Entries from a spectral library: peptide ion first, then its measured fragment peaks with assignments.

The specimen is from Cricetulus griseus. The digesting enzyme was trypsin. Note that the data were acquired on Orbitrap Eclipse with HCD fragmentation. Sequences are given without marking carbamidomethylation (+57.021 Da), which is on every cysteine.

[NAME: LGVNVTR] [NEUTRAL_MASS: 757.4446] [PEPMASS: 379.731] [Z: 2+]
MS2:
{658.39, 5%}
{645.37, 100%} (y6)
{628.34, 4%} (y6-17)
{594.34, 7%}
{588.35, 27%} (y5)
{577.31, 2%}
{561.34, 12%}
{500.25, 4%}
{489.28, 66%} (y4)
{472.25, 11%} (y4-17)
{448.25, 13%}
{393.23, 1%}
{383.24, 2%}
{375.24, 14%} (y3)
{370.21, 2%} (int GVNV)
{358.21, 2%} (y3-17)
{349.18, 4%}
{349.16, 5%}
{342.21, 2%}
{339.20, 2%}
{331.14, 6%}
{329.70, 11%}
{322.19, 2%}
{313.19, 3%} (int VNV)
{297.67, 3%}
{276.17, 12%} (y2)
{271.14, 5%} (int GVN)
{270.18, 2%} (b3)
{259.14, 7%} (y2-17)
{244.17, 2%}
{237.14, 3%}
{225.16, 2%}
{223.11, 3%}
{214.12, 6%} (int VN)
{211.14, 5%}
{209.14, 2%}
{203.09, 2%}
{200.10, 5%}
{197.17, 2%}
{197.13, 4%}
{186.12, 3%} (int VN-28)
{185.17, 3%}
{183.15, 8%}
{183.11, 1%}
{175.12, 17%} (y1)
{175.09, 4%}
{171.11, 16%} (b2)
{169.13, 3%}
{158.09, 3%} (y1-17)
{157.10, 3%} (int GV)
{147.11, 4%}
{143.12, 9%} (a2)
{136.08, 5%}
{130.09, 3%}
{130.07, 2%}
{129.10, 14%} (int GV-28)
{120.08, 6%}
{112.09, 2%} (R-17 immonium)
{110.07, 6%}
{104.05, 7%}
{101.07, 5%}
{86.10, 58%} (L/I immonium)
{84.08, 5%}
{84.04, 3%}
//
Probability correct: 0.99

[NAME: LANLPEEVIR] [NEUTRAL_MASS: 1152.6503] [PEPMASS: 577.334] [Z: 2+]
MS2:
{1051.56, 4%}
{1050.57, 5%}
{1040.58, 6%} (y9)
{969.54, 17%} (y8)
{952.51, 7%} (y8-17)
{938.46, 7%}
{928.49, 4%}
{913.51, 16%}
{855.49, 9%} (y7)
{829.41, 7%}
{810.39, 4%}
{808.42, 9%}
{744.40, 3%}
{742.41, 100%} (y6)
{726.89, 20%}
{692.34, 9%}
{677.35, 14%}
{652.83, 5%}
{645.36, 4%} (y5)
{630.32, 9%}
{611.83, 5%}
{596.28, 6%}
{559.27, 9%}
{525.79, 9%}
{516.32, 4%} (y4)
{428.25, 5%} (y7^2+)
{417.70, 3%}
{415.20, 3%}
{412.26, 5%} (b4)
{405.20, 5%}
{387.19, 5%}
{384.26, 10%} (a4)
{371.71, 11%} (y6^2+)
{355.07, 43%}
{343.21, 5%}
{299.17, 40%} (b3)
{299.06, 6%}
{285.01, 5%}
{284.12, 5%}
{277.16, 12%}
{276.16, 8%}
{272.17, 3%}
{258.15, 5%}
{249.16, 26%}
{239.10, 6%}
{230.08, 3%}
{228.13, 5%}
{210.03, 10%}
{201.12, 5%}
{200.14, 10%}
{199.18, 4%}
{189.09, 4%}
{186.09, 4%}
{185.13, 13%} (b2)
{183.11, 3%}
{181.63, 3%}
{175.12, 10%} (y1)
{173.13, 5%}
{157.13, 11%} (a2)
{147.11, 7%}
{136.08, 21%}
{129.10, 14%}
{120.08, 9%}
{110.07, 9%}
//
Probability correct: 0.99

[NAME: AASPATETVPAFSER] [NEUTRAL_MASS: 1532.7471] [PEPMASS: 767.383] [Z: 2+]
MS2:
{1304.65, 13%} (y12)
{1238.62, 4%}
{1207.60, 15%} (y11)
{1136.56, 39%} (y10)
{1118.55, 3%} (y10-18)
{1110.56, 12%}
{1109.56, 5%}
{1035.51, 29%} (y9)
{1017.50, 3%} (y9-18)
{1009.52, 6%}
{1008.51, 3%}
{906.47, 40%} (y8)
{881.46, 9%}
{880.45, 7%}
{810.40, 4%} (b9-18)
{805.42, 20%} (y7)
{792.39, 2%}
{782.39, 10%}
{781.39, 9%}
{711.33, 3%} (b8-18)
{706.35, 100%} (y6)
{696.35, 8%} (y13^2+)
{689.33, 3%} (y6-17)
{687.34, 9%} (y13-18^2+)
{678.34, 4%}
{668.33, 3%}
{652.83, 35%} (y12^2+)
{643.82, 20%} (y12-18^2+)
{634.82, 2%}
{628.30, 2%} (b7)
{610.81, 4%}
{610.29, 3%} (b7-18)
{609.30, 3%} (y5)
{599.31, 5%} (int PATETV)
{581.29, 8%}
{579.33, 5%}
{569.26, 3%}
{563.28, 2%}
{559.78, 2%} (y10-18^2+)
{538.26, 3%} (y4)
{500.24, 5%} (int PATET)
{499.25, 2%} (b6)
{482.23, 8%}
{481.24, 3%} (b6-18)
{468.21, 2%}
{423.17, 3%}
{399.19, 8%} (int PATE)
{398.21, 3%} (b5)
{391.20, 5%} (y3)
{381.18, 4%}
{357.18, 3%} (int SPAT)
{339.17, 3%}
{295.11, 3%}
{270.15, 7%} (int PAT)
{267.12, 8%}
{256.13, 6%} (int ASP)
{252.13, 4%} (int PAT-18)
{238.12, 6%} (int ASP-18)
{230.11, 6%} (b3)
{185.09, 6%} (int SP)
{175.12, 5%} (y1)
{169.10, 9%} (int PA)
{143.08, 4%} (b2)
{141.10, 4%} (int PA-28)
//
Probability correct: 0.99

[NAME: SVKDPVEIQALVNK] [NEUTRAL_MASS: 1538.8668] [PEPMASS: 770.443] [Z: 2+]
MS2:
{1353.78, 8%} (y12)
{1279.73, 6%} (b12)
{1225.68, 45%} (y11)
{1208.66, 3%} (y11-17)
{1180.66, 6%} (b11)
{1110.65, 100%} (y10)
{1093.63, 7%} (y10-17)
{1091.51, 4%}
{1067.58, 4%} (b10)
{1020.47, 5%}
{1013.60, 5%} (y9)
{996.54, 3%} (b9)
{994.56, 3%}
{965.54, 5%}
{921.45, 11%}
{914.53, 14%} (y8)
{889.43, 6%}
{868.48, 5%} (b8)
{866.46, 6%}
{850.50, 6%}
{785.49, 10%} (y7)
{761.93, 3%} (precursor-17^2+)
{761.44, 3%} (precursor-18^2+)
{755.40, 5%} (b7)
{753.38, 4%}
{751.44, 8%}
{747.39, 3%}
{738.85, 4%}
{726.93, 2%} (y13^2+)
{682.38, 2%}
{677.39, 54%} (y12^2+)
{672.41, 10%} (y6)
{668.88, 3%} (y12-17^2+)
{655.38, 3%} (y6-17)
{654.39, 3%}
{638.35, 6%} (int PVEIQA)
{626.35, 3%} (b6)
{569.29, 3%}
{567.32, 4%} (int PVEIQ)
{555.83, 6%} (y10^2+)
{544.35, 9%} (y5)
{534.29, 6%} (b10^2+)
{473.31, 6%} (y4)
{439.26, 3%} (int PVEI)
{430.23, 66%} (b4)
{412.22, 6%} (b4-18)
{371.19, 7%} (int EIQ)
{360.23, 10%} (y3)
{343.20, 3%} (y3-17)
{326.17, 4%} (int PVE)
{317.13, 4%}
{315.20, 7%} (b3)
{272.12, 3%}
{261.16, 22%} (y2)
{244.13, 18%} (y2-17)
{226.12, 13%}
{209.09, 3%}
{199.11, 4%}
{187.11, 6%} (b2)
{175.12, 4%}
{169.13, 2%}
{159.11, 16%} (a2)
{147.11, 5%} (y1)
{136.08, 3%}
//
Probability correct: 0.99

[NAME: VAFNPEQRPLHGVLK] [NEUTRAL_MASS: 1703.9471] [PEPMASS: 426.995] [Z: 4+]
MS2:
{1014.55, 8%}
{986.55, 4%}
{915.48, 3%}
{858.46, 5%}
{773.41, 3%}
{767.93, 4%} (y13^2+)
{763.48, 5%} (y7)
{721.40, 3%} (int PEQRPL)
{699.88, 7%}
{694.40, 32%} (y12^2+)
{685.88, 8%} (y12-17^2+)
{682.37, 4%}
{641.34, 10%}
{637.37, 100%} (y11^2+)
{628.86, 8%} (y11-17^2+)
{628.37, 6%} (y11-18^2+)
{627.35, 3%}
{625.35, 3%}
{621.34, 4%}
{604.35, 8%}
{603.35, 4%}
{588.85, 11%} (y10^2+)
{584.35, 3%}
{579.84, 4%} (y10-18^2+)
{573.33, 4%}
{564.32, 13%}
{553.35, 4%} (y5)
{550.32, 4%}
{524.33, 16%} (y9^2+)
{519.27, 6%}
{515.27, 7%}
{510.26, 4%}
{507.78, 25%}
{493.78, 12%}
{491.23, 10%}
{490.26, 3%}
{458.24, 28%}
{457.25, 4%}
{454.75, 7%}
{451.92, 8%}
{437.91, 7%}
{429.73, 4%}
{425.25, 22%} (y11^3+)
{425.20, 3%}
{417.70, 5%}
{416.29, 10%} (y4)
{415.74, 4%}
{350.22, 3%}
{321.17, 5%}
{262.12, 15%} (int FN)
{260.20, 14%} (y2)
{245.09, 10%}
{242.19, 3%} (y2-18)
{234.12, 4%} (int FN-28)
{227.10, 3%} (int PE)
{221.13, 7%}
{219.11, 11%} (int AF)
{217.10, 18%}
{197.13, 7%}
{191.12, 28%} (int AF-28)
{185.17, 5%}
{171.11, 13%} (b2)
{147.11, 12%} (y1)
{143.12, 25%} (a2)
//
Probability correct: 0.99

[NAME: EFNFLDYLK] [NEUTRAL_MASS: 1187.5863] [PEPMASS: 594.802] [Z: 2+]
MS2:
{912.48, 17%} (y7)
{896.46, 3%}
{798.44, 12%} (y6)
{773.47, 9%}
{660.39, 8%}
{651.37, 17%} (y5)
{631.38, 4%}
{628.34, 4%}
{588.28, 6%}
{538.29, 16%} (y4)
{529.35, 3%}
{520.22, 4%} (b4-18)
{515.15, 8%}
{497.14, 9%}
{492.22, 4%}
{480.26, 5%}
{479.13, 3%}
{475.16, 5%}
{423.26, 5%} (y3)
{420.99, 7%}
{420.00, 3%}
{417.03, 5%}
{416.04, 3%}
{399.19, 3%}
{392.18, 4%} (int LDY)
{375.08, 7%}
{373.15, 17%} (b3-18)
{373.08, 3%}
{357.07, 100%}
{355.07, 90%}
{301.06, 12%}
{299.06, 21%}
{287.01, 13%}
{286.10, 4%}
{285.01, 23%}
{281.05, 3%}
{277.12, 4%} (b2)
{262.12, 3%}
{260.20, 6%} (y2)
{259.11, 6%} (b2-18)
{249.12, 17%} (a2)
{243.13, 3%}
{241.09, 6%}
{239.09, 20%}
{235.11, 3%}
{231.11, 16%}
{227.18, 5%}
{221.08, 6%}
{201.12, 4%}
{200.14, 3%}
{199.18, 5%}
{197.13, 3%}
{187.14, 3%}
{181.62, 13%}
{175.12, 9%}
{173.13, 3%}
{167.06, 7%}
{149.04, 4%}
{147.11, 9%} (y1)
{143.12, 3%}
{136.08, 8%} (Y immonium)
{130.09, 4%} (y1-17)
{129.10, 7%} (y1-18)
{120.08, 17%} (F immonium)
//
Probability correct: 0.99